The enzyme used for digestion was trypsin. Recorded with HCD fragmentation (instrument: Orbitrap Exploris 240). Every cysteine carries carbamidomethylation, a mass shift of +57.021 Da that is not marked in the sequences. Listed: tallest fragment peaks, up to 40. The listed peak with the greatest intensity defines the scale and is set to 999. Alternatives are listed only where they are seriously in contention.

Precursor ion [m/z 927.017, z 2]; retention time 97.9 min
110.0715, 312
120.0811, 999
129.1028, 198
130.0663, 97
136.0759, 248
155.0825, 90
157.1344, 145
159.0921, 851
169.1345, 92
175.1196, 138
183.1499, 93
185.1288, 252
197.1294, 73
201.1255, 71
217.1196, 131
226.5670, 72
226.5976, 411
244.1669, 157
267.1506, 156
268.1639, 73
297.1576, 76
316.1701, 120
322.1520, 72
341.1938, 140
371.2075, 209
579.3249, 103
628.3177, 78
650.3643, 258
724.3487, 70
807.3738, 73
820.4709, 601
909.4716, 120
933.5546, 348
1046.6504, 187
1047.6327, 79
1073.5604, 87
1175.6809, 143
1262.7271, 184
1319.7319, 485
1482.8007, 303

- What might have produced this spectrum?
  IAWYGSELLGIAASVFR 0.90

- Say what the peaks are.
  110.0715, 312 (n/a)
120.0811, 999 (immonium F)
129.1028, 198 (n/a)
130.0663, 97 (n/a)
136.0759, 248 (immonium Y)
155.0825, 90 (n/a)
157.1344, 145 (a2)
159.0921, 851 (immonium W)
169.1345, 92 (n/a)
175.1196, 138 (y1)
183.1499, 93 (n/a)
185.1288, 252 (b2)
197.1294, 73 (n/a)
201.1255, 71 (n/a)
217.1196, 131 (n/a)
226.5670, 72 (n/a)
226.5976, 411 (n/a)
244.1669, 157 (n/a)
267.1506, 156 (n/a)
268.1639, 73 (n/a)
297.1576, 76 (n/a)
316.1701, 120 (n/a)
322.1520, 72 (n/a)
341.1938, 140 (n/a)
371.2075, 209 (b3)
579.3249, 103 (y5)
628.3177, 78 (n/a)
650.3643, 258 (y6)
724.3487, 70 (n/a)
807.3738, 73 (b7)
820.4709, 601 (y8)
909.4716, 120 (n/a)
933.5546, 348 (y9)
1046.6504, 187 (y10)
1047.6327, 79 (n/a)
1073.5604, 87 (n/a)
1175.6809, 143 (y11)
1262.7271, 184 (y12)
1319.7319, 485 (y13)
1482.8007, 303 (y14)